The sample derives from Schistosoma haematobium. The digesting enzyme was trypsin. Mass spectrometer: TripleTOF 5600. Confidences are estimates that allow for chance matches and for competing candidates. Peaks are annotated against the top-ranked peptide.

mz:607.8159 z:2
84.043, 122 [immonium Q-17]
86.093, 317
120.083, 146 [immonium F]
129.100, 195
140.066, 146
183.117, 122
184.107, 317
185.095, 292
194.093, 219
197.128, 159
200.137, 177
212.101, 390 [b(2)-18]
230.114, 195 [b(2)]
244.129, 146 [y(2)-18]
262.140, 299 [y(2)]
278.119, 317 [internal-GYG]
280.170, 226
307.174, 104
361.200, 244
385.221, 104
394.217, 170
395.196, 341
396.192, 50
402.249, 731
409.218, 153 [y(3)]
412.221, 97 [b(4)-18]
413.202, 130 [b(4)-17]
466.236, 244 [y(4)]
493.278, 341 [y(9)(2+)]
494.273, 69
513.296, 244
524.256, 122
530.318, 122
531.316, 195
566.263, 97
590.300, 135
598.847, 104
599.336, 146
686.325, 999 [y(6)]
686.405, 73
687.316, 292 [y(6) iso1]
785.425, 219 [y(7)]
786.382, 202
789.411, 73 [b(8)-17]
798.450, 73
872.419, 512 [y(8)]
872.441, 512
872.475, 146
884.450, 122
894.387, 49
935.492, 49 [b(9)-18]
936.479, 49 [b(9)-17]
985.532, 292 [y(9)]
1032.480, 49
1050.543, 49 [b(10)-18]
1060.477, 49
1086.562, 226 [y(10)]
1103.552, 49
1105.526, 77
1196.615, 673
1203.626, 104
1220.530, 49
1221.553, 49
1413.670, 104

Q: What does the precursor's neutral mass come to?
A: 1213.617 Da = 2 × (m/z − 1.00728).

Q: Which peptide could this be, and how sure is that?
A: QTISVGYGFDK (0.99)

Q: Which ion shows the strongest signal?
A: The peak at m/z 686.325 is the ion y(6), which here means the last 6 residues (GYGFDK), charge 1+.

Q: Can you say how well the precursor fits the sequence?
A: m/z (calc) = 607.8062; error = +15.9 ppm.